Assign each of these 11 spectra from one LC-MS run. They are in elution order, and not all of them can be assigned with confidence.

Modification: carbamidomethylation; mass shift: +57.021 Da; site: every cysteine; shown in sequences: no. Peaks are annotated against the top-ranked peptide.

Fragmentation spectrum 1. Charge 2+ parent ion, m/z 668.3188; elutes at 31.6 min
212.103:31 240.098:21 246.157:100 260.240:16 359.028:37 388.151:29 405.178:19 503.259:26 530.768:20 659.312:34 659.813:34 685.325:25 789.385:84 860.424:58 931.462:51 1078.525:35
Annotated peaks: {"y2": 246.157, "y5": 503.259, "y8": 789.385, "y9": 860.424, "y10": 931.462, "y11": 1078.525, "b3": 405.178, "y7-NH3": 685.325, "y11-H2O++": 530.768, "b2-H2O": 240.098, "b3-NH3": 388.151, "prec-H2O++": 659.312, "prec-H2O++ isotope": 659.813}
Best candidate: QEFAASQAAADAR (0.99)
Explained intensity: 87%
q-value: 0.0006
Protein match: Mitochondrial import inner membrane translocase subunit TIM16 (Pam16, Q9CQV1)
Residues: 26-38
Protein's organism: Mus musculus
Residues whose order the peaks leave open: Q1-E2, S6-A8, A9-D11, A12-R13

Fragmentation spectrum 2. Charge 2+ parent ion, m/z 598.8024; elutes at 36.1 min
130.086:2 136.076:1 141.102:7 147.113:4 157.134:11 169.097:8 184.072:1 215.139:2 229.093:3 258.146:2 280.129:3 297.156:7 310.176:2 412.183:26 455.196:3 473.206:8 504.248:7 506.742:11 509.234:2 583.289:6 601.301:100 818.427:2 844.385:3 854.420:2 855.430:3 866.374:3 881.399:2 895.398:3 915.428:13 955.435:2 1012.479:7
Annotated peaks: {"y1": 147.113, "y4": 504.248, "y5": 601.301, "y7": 844.385, "y8": 915.428, "y9": 1012.479, "y9++": 506.742, "y1-NH3": 130.086, "y2-H2O": 258.146, "y5-H2O": 583.289, "a2": 157.134, "int. PA-CO": 141.102, "int. PA": 169.097, "int. PAQ": 297.156, "int. PAQD": 412.183, "int. PPME": 455.196, "int. PAQDP": 509.234}
Best candidate: ALPAQDPPMEK (0.99)
Explained intensity: 85%
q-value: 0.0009
Protein match: Heat shock protein beta-7 (Hspb7, P35385)
Residues: 32-42
Protein's organism: Mus musculus
Residues whose order the peaks leave open: A1-L2, Q5-D6, P8-E10

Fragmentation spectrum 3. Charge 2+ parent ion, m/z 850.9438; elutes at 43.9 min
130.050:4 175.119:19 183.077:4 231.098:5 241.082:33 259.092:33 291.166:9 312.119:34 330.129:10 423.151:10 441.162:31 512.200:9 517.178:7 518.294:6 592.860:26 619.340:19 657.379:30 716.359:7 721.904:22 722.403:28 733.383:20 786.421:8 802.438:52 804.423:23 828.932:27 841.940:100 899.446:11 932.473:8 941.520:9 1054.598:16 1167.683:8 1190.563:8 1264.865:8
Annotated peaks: {"y1": 175.119, "y7": 802.438, "y10++": 592.860, "y11++": 657.379, "y12++": 721.904, "y13++": 786.421, "b2": 259.092, "b4": 517.178, "b7": 899.446, "y8-NH3": 941.520, "y9-NH3": 1054.598, "y10-NH3": 1167.683, "b2-H2O": 241.082, "a2": 231.098, "prec-H2O++": 841.940, "y12++ isotope": 722.403}
Best candidate: EEEELLRPVTTTQR (0.90)
Explained intensity: 63%
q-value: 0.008
Protein match: Titin (Ttn, A2ASS6)
Residues: 33990-34003
Protein's organism: Mus musculus
Residues whose order the peaks leave open: L5-R7, P8-Q13

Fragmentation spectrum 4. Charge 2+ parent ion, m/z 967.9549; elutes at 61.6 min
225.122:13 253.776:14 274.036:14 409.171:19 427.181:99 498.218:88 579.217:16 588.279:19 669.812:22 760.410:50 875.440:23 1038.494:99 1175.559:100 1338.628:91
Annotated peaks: {"y6": 760.410, "y7": 875.440, "y8": 1038.494, "y9": 1175.559, "y9++": 588.279, "y10": 1338.628, "y10++": 669.812, "b2": 225.122, "b4": 427.181, "b5": 498.218, "b4-H2O": 409.171, "int. YHYD": 579.217}
Best candidate: [Gln->pyro-Glu]-QLSDAVYHYDYVHSVR (0.99)
Explained intensity: 96%
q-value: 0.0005
Protein match: Nebulin (Neb, A0A571BF58)
Residues: 5632-5647
Protein's organism: Mus musculus
Residues whose order the peaks leave open: Q1-L2, S3-D4, Y11-R16

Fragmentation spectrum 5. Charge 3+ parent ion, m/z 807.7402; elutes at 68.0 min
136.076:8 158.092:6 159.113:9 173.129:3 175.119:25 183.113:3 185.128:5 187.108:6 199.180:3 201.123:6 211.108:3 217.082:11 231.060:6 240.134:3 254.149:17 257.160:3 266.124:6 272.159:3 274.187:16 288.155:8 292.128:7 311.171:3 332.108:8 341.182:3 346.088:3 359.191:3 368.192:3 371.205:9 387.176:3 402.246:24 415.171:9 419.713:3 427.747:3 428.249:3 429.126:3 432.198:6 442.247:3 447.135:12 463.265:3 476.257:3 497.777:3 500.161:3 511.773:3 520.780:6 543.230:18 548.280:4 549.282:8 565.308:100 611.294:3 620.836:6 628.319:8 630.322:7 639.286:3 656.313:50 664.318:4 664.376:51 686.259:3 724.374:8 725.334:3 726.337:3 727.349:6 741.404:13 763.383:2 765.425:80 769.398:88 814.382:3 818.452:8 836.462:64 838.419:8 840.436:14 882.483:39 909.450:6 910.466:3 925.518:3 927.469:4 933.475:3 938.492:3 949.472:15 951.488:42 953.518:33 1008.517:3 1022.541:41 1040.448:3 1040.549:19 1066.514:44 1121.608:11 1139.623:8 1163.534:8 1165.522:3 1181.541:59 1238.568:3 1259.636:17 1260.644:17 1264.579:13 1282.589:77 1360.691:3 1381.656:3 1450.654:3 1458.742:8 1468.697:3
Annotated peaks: {"y1": 175.119, "y2": 274.187, "y3": 402.246, "y4": 565.308, "y5": 664.376, "y6": 765.425, "y7": 836.462, "y8": 951.488, "y9": 1066.514, "y10": 1181.541, "y11": 1282.589, "y12": 1381.656, "y13": 1468.697, "b4": 415.171, "b5": 543.230, "b6": 656.313, "b7": 769.398, "b8": 882.483, "b9": 953.518, "b10": 1040.549, "b10++": 520.780, "b11": 1139.623, "b12++": 620.836, "y1-NH3": 158.092, "y2-NH3": 257.160, "y4-NH3": 548.280, "y7-H2O": 818.452, "y8-H2O": 933.475, "y10-H2O": 1163.534, "y11-H2O": 1264.579, "y13-NH3++": 726.337, "b6-NH3": 639.286, "b10-H2O": 1022.541, "b10-H2O++": 511.773, "b11-H2O": 1121.608, "b14-NH3++": 727.349, "a4": 387.176, "a6": 628.319, "a7": 741.404, "a9": 925.518, "int. SV-CO": 159.113, "int. VT-CO": 173.129, "int. VT-H2O": 183.113, "int. IA": 185.128, "int. SV": 187.108, "int. VT": 201.123, "int. TD": 217.082, "int. DD": 231.060, "int. IAS-H2O": 254.149, "int. HQ": 266.124, "int. IAS": 272.159, "int. SVT": 288.155, "int. YQ": 292.128, "int. TDD": 332.108, "int. DDD": 346.088, "int. ASVT": 359.191, "int. TDDD": 447.135, "imm. Y": 136.076}
Best candidate: GGYHQLIIASVTDDDATVYQVR (0.99)
Explained intensity: 84%
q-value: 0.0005
Protein match: Titin (Ttn, A2ASS6)
Residues: 32771-32792
Protein's organism: Mus musculus
Residues whose order the peaks leave open: G1-H4

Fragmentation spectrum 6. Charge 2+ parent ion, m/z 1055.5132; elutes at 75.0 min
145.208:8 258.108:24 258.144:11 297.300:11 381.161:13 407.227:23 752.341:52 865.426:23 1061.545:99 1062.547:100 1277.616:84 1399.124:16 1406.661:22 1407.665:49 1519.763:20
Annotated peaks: {"y3": 407.227, "y6": 752.341, "y7": 865.426, "y9": 1061.545, "y11": 1277.616, "y12": 1406.661, "y13": 1519.763, "int. GEA": 258.108, "y9 isotope": 1062.547}
Best candidate: YGIGEALESEPVIACNPYK (0.90)
Explained intensity: 81%
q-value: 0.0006
Protein match: Titin (Ttn, A2ASS6)
Residues: 26671-26689
Protein's organism: Mus musculus
Residues whose order the peaks leave open: Y1-A6, S9-E10, P11-V12, A14-N16, P17-K19

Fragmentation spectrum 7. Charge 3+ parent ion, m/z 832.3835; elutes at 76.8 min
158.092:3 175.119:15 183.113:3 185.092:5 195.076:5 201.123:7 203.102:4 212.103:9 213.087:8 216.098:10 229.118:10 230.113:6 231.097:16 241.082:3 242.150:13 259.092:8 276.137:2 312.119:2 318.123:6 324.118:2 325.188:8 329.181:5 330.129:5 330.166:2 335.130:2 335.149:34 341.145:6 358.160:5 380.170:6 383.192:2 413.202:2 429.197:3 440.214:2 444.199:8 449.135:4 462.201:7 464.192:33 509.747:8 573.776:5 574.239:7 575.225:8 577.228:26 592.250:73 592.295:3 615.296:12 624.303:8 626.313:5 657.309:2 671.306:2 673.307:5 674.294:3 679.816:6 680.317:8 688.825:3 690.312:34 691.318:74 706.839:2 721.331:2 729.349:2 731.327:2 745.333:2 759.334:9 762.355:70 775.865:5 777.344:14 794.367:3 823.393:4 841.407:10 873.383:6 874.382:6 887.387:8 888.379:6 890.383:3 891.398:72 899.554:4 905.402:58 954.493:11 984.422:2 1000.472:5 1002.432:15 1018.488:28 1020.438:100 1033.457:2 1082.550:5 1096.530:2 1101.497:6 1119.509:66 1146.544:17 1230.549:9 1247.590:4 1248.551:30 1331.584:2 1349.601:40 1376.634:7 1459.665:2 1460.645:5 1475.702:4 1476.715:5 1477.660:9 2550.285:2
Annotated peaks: {"y1": 175.119, "y2": 335.149, "y3": 464.192, "y4": 592.250, "y5": 691.318, "y6": 762.355, "y7": 891.398, "y8": 1020.438, "y9": 1119.509, "y10": 1248.551, "y11": 1349.601, "y12": 1477.660, "b2": 276.137, "b4": 462.201, "b5": 577.228, "b6": 690.312, "b7": 777.344, "b8": 905.402, "b9": 1018.488, "b9++": 509.747, "b10": 1146.544, "b10++": 573.776, "b11": 1247.590, "b11++": 624.303, "b12": 1376.634, "b12++": 688.825, "b13": 1475.702, "y1-NH3": 158.092, "y2-NH3": 318.123, "y4-H2O": 574.239, "y4-NH3": 575.225, "y5-H2O": 673.307, "y5-NH3": 674.294, "y6-NH3": 745.333, "y7-H2O": 873.383, "y8-H2O": 1002.432, "y9-H2O": 1101.497, "y11-H2O": 1331.584, "b6-CH4SO": 626.313, "b7-H2O": 759.334, "b7-H2O++": 380.170, "b8-CH4SO": 841.407, "b8-H2O": 887.387, "b8-NH3": 888.379, "b9-CH4SO": 954.493, "b9-H2O": 1000.472, "b10-CH4SO": 1082.550, "b11-H2O++": 615.296, "b12-H2O++": 679.816, "b13-H2O++": 729.349, "b14-NH3++": 794.367, "int. LS-H2O": 183.113, "int. LS": 201.123, "int. TE-CO": 203.102, "int. QT-H2O": 212.103, "int. TE-H2O": 213.087, "int. SQ": 216.098, "int. DL": 229.118, "int. QT": 230.113, "int. TE": 231.097, "int. EE-H2O": 241.082, "int. QL": 242.150, "int. EE": 259.092, "int. EEA-H2O": 312.119, "int. LSQ": 329.181, "int. EEA": 330.129, "int. TEV": 330.166, "int. EVE": 358.160, "int. VEEA": 429.197, "int. M[Oxidation]DAD": 449.135, "b12-H2O++ isotope": 680.317, "y7-H2O isotope": 874.382, "b13 isotope": 1476.715}
Best candidate: KM[Oxidation]DADLSQLQTEVEEAVQECR (0.99)
Explained intensity: 92%
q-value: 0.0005
Protein match: Myosin-7 (Myh7, Q91Z83)
Residues: 1729-1749
Protein's organism: Mus musculus
Residues whose order the peaks leave open: K1-M2, D3-A4

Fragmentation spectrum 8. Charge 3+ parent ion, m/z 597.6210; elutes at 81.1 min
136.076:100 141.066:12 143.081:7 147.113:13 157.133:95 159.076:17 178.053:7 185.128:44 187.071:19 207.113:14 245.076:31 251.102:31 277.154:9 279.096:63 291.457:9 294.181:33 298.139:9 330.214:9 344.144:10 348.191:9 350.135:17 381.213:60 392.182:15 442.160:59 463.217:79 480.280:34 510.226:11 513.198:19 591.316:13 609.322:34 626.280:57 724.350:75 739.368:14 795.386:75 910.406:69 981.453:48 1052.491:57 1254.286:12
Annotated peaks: {"y1": 147.113, "y2": 294.181, "y3": 381.213, "y4": 480.280, "y5": 609.322, "y6": 724.350, "y7": 795.386, "y8": 910.406, "y9": 981.453, "y10": 1052.491, "b2": 185.128, "b3": 348.191, "b4": 463.217, "b5": 626.280, "b6": 739.368, "y2-NH3": 277.154, "y5-H2O": 591.316, "a2": 157.133, "int. AA": 143.081, "int. AD-CO": 159.076, "int. AD": 187.071, "int. DE": 245.076, "int. YD-CO": 251.102, "int. YD": 279.096, "int. DEV": 344.144, "int. IYD": 392.182, "int. YDY": 442.160, "imm. Y": 136.076}
Best candidate: AIYDYIAADADEVSFK (0.99)
Explained intensity: 91%
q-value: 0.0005
Residues whose order the peaks leave open: A1-I2

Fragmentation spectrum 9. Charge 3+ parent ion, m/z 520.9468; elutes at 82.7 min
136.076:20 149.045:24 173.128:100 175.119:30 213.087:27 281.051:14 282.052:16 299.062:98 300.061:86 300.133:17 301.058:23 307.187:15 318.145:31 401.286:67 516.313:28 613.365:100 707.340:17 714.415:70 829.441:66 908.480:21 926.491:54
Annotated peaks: {"y1": 175.119, "y3": 401.286, "y4": 516.313, "y5": 613.365, "y5++": 307.187, "y6": 714.415, "y7": 829.441, "y8": 926.491, "y8-H2O": 908.480, "a2": 173.128, "int. PD": 213.087}
Best candidate: SIFTSVPDTPDLLR (0.99)
Explained intensity: 62%
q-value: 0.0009
Protein match: Nebulin (Neb, A0A571BF58)
Residues: 5894-5907
Protein's organism: Mus musculus
Residues whose order the peaks leave open: S1-V6

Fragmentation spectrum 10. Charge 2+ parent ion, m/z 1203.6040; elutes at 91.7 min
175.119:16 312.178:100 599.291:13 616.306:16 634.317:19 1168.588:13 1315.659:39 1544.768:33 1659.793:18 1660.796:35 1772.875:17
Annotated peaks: {"y1": 175.119, "y2": 312.178, "y10": 1168.588, "y11": 1315.659, "y13": 1544.768, "y14": 1659.793, "y15": 1772.875, "b6": 634.317, "b6-H2O": 616.306, "y14 isotope": 1660.796}
Best candidate: ASFTNIIDTQFEVTGLLEDHR (0.90)
Explained intensity: 96%
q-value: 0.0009
Protein match: Titin (Ttn, A2ASS6)
Residues: 24277-24297
Protein's organism: Mus musculus
Residues whose order the peaks leave open: A1-I6, T9-Q10, E12-D19

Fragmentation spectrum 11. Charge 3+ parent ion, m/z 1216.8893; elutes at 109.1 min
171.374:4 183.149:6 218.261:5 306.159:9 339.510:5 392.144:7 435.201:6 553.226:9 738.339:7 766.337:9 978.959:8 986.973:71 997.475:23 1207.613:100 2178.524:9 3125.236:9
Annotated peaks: {"y2": 306.159, "y3": 435.201, "y8": 997.475, "y10": 1207.613, "y18++": 986.973, "b3": 392.144, "int. PPEND": 553.226}
Best candidate: FDEVSSDFVTFSWEPPENDGGVPISNYVVEMR (0.60); else anything else (0.40)

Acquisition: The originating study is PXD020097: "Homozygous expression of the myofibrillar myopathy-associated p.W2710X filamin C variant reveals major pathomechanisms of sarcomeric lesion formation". The biological material was derived from Mus musculus. Sample details: material: soleus muscle fiber sarcoplasm, laser-microdissected; extract: tryptic digest. Digestion: trypsin. Data were collected on Q Exactive.